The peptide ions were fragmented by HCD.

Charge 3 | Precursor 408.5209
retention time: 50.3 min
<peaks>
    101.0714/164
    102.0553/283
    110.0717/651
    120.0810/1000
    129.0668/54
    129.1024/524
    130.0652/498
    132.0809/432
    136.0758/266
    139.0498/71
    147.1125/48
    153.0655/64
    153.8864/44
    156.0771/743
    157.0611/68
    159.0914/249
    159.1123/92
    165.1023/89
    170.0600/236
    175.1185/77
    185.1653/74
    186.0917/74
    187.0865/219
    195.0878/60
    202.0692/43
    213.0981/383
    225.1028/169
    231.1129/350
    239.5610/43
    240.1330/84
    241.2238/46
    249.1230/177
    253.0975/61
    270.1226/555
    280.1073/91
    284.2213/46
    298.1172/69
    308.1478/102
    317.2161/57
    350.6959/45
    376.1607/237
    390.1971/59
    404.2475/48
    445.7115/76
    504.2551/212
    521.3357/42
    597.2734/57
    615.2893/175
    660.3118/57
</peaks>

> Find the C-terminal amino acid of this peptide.
Histidine, i.e. H.

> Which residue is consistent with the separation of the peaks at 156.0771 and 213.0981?
The observed gap, 57.0210, agrees with the residue mass of glycine (G), 57.0215.

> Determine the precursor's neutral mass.
The value is 1222.541 Da, the product of (m/z − 1.00728) and 3.

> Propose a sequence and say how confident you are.
EWEFQKYGH
Match probability: 99%

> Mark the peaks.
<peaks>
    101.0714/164 [imm Q]
    102.0553/283 [a1]
    110.0717/651 [imm H]
    120.0810/1000 [imm F]
    129.0668/54 [?]
    129.1024/524 [?]
    130.0652/498 [?]
    132.0809/432 [?]
    136.0758/266 [imm Y]
    139.0498/71 [?]
    147.1125/48 [?]
    153.0655/64 [?]
    153.8864/44 [?]
    156.0771/743 [y1]
    157.0611/68 [?]
    159.0914/249 [imm W]
    159.1123/92 [?]
    165.1023/89 [?]
    170.0600/236 [?]
    175.1185/77 [?]
    185.1653/74 [?]
    186.0917/74 [?]
    187.0865/219 [?]
    195.0878/60 [y2-H2O]
    202.0692/43 [?]
    213.0981/383 [y2]
    225.1028/169 [?]
    231.1129/350 [?]
    239.5610/43 [?]
    240.1330/84 [?]
    241.2238/46 [?]
    249.1230/177 [?]
    253.0975/61 [?]
    270.1226/555 [?]
    280.1073/91 [?]
    284.2213/46 [?]
    298.1172/69 [b2-H2O]
    308.1478/102 [y5-NH3^2]
    317.2161/57 [?]
    350.6959/45 [?]
    376.1607/237 [y3]
    390.1971/59 [y6^2]
    404.2475/48 [?]
    445.7115/76 [y7-H2O^2]
    504.2551/212 [y4]
    521.3357/42 [?]
    597.2734/57 [?]
    615.2893/175 [y5-NH3]
    660.3118/57 [?]
</peaks>

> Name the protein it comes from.
E3 ubiquitin-protein ligase RBX1 (RBX1, P62877), residues 100 to 108.

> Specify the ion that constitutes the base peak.
m/z 120.0810 is assigned as imm F, that is, the immonium ion of phenylalanine.

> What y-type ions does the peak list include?
y1, y2, y3, y4 and y6.